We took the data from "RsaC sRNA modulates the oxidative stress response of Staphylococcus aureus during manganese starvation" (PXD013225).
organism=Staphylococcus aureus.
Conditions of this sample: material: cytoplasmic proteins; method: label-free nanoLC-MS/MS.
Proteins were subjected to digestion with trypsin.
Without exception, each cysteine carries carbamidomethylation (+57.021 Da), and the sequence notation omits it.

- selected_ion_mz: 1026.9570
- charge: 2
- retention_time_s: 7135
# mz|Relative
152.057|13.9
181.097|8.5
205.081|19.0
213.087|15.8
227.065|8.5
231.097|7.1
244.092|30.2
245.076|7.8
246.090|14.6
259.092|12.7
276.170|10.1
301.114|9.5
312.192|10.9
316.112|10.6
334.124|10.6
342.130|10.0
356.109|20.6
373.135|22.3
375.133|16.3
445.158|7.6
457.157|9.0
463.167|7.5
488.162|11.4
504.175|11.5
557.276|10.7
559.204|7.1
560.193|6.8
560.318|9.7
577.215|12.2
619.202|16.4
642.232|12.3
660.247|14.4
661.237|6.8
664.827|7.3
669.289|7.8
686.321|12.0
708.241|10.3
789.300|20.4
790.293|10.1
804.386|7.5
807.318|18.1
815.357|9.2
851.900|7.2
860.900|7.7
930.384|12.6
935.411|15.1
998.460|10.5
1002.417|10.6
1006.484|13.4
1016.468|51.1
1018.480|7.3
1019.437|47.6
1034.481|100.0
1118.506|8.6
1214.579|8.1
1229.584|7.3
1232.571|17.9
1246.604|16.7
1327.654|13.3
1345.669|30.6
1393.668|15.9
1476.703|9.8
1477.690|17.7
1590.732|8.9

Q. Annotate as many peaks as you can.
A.
  205.081 y2 +DA
  334.124 y3 +E
  463.167 y4 +E
  577.215 y5 +N
  708.241 y6 +M
  1019.437 y9 +PTI
  1118.506 y10 +V
  1246.604 y11 +K
  1393.668 y12 +F
  231.097 b2 +ET
  660.247 b6
  807.318 b7 +F
  935.411 b8 +K
  1034.481 b9 +V
  1232.571 b11 +PT
  1345.669 b12 +I
  1476.703 b13 +M
  1590.732 b14 +N
  316.112 y3-H2O
  445.158 y4-H2O
  559.204 y5-H2O
  1002.417 y9-NH3
  1229.584 y11-NH3
  213.087 b2-H2O
  342.130 b3-H2O
  457.157 b4-H2O
  642.232 b6-H2O
  789.300 b7-H2O
  790.293 b7-NH3
  1016.468 b9-H2O
  1214.579 b11-H2O
  1327.654 b12-H2O
  664.827 b12-NH3++
  1006.484 a9
  227.065 ED-H2O internal
  244.092 NE internal
  245.076 ED internal
  246.090 MN internal
  259.092 EE internal
  276.170 FK internal
  301.114 DGQ internal
  312.192 PTI internal
  373.135 NEE internal
  375.133 MNE internal
  488.162 NEED internal
  504.175 MNEE internal
  557.276 PTIMN internal
  686.321 PTIMNE internal

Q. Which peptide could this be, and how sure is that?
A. ETEDGQFKVPTIMNEEDA [99%]

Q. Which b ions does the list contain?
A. b2, b6, b7, b8, b9, b11, b12, b13 and b14.

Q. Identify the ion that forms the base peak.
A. The peak at m/z 1034.481 is the ion b9, which here means the first 9 residues (ETEDGQFKV), charge 1+.